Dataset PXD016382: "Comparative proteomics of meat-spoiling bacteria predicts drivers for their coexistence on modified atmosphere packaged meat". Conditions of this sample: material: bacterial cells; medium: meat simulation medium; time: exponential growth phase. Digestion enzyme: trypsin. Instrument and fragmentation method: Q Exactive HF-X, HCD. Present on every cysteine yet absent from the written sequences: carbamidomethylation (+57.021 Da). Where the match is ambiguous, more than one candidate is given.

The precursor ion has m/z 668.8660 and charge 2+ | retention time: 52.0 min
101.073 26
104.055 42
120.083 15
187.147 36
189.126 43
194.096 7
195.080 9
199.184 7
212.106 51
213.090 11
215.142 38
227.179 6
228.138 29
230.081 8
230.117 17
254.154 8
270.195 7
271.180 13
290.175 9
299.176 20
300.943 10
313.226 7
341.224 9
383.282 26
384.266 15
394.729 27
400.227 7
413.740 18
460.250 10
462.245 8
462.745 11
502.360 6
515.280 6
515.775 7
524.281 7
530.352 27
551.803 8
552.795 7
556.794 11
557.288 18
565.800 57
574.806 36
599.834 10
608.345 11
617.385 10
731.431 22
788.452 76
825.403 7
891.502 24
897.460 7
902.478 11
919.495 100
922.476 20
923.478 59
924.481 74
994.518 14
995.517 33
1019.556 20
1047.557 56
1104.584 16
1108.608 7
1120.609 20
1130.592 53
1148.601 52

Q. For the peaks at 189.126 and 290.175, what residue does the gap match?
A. Between the peaks lies a gap of 101.049, matching threonine (T), for which the residue mass is 101.048.

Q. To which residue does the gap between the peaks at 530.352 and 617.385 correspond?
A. The residue mass of serine (S) is 87.032, which matches the gap of 87.033.

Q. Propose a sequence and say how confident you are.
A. RLLFSNGMQTLG
Est. probability: 99%

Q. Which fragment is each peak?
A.
ion	m/z
y_2	189.126
y_3	290.175
b_2	270.195
b_3	383.282
b_4	530.352
b_5	617.385
b_6	731.431
b_7	788.452
b_7^2+	394.729
b_8	919.495
b_8^2+	460.250
b_9	1047.557
b_9^2+	524.281
b_10	1148.601
b_10^2+	574.806
y_4-H2O	400.227
b_9-H2O^2+	515.280
b_10-H2O	1130.592
b_10-H2O^2+	565.800
a_4	502.360
a_8	891.502
a_9	1019.556
a_10	1120.609
int TL-CO	187.147
int LL-CO	199.184
int QT-H2O	212.106
int TL	215.142
int LL	227.179
int QT	230.117
int LFSN	462.245
imm. Q	101.073
imm. M	104.055
imm. F	120.083

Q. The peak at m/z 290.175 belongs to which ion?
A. The signal at m/z 290.175 corresponds to y_3, namely the last 3 residues (TLG), charge 1+.

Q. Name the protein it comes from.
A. Acetolactate synthase AlsS (CNY62_11360, A0A1D2LI52, Brochothrix thermosphacta), residues 415 to 426; the same sequence is also encoded elsewhere (other genes: 1).

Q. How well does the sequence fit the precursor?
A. From the calculated m/z, 668.8557, an error of +15.4 ppm follows.